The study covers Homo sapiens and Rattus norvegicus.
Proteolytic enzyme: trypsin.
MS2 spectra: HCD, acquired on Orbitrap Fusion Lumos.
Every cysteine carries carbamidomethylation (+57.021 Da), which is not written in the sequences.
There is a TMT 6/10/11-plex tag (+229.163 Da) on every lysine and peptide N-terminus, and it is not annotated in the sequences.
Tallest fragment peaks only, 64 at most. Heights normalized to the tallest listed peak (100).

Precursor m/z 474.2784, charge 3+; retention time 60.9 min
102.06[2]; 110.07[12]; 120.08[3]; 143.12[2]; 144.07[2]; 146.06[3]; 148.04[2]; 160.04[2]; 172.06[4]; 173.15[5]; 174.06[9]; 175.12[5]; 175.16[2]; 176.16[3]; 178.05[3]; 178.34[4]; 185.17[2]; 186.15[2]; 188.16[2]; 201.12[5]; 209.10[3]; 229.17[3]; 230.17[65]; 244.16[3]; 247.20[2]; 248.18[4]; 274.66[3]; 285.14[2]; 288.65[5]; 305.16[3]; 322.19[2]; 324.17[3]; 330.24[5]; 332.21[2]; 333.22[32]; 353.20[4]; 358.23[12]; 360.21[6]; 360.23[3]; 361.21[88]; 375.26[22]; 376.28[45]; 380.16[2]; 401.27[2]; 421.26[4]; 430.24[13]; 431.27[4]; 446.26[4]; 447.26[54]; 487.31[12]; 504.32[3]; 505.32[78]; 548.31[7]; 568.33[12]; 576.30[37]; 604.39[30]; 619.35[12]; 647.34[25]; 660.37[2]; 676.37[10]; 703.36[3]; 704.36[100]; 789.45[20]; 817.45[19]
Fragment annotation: [(376.28, "y1"), (505.32, "y2"), (604.39, "y3"), (358.23, "b1"), (576.30, "b2"), (647.34, "b3"), (704.36, "b4"), (817.45, "b5"), (487.31, "y2-H2O"), (244.16, "y2-H2O++"), (330.24, "a1"), (548.31, "a2"), (619.35, "a3"), (676.37, "a4"), (789.45, "a5"), (102.06, "imm(E)"), (230.17, "whole tag")]
Peptide candidates:
* QW(+31.99)AGLVEK (strong)
Elemental formula: C59[13C]8H107N13[15N]2O18 | Calculated mass: 1419.8128 Da | Share of listed intensity explained: 57% | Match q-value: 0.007 | Precursor neutral mass: 1419.813 Da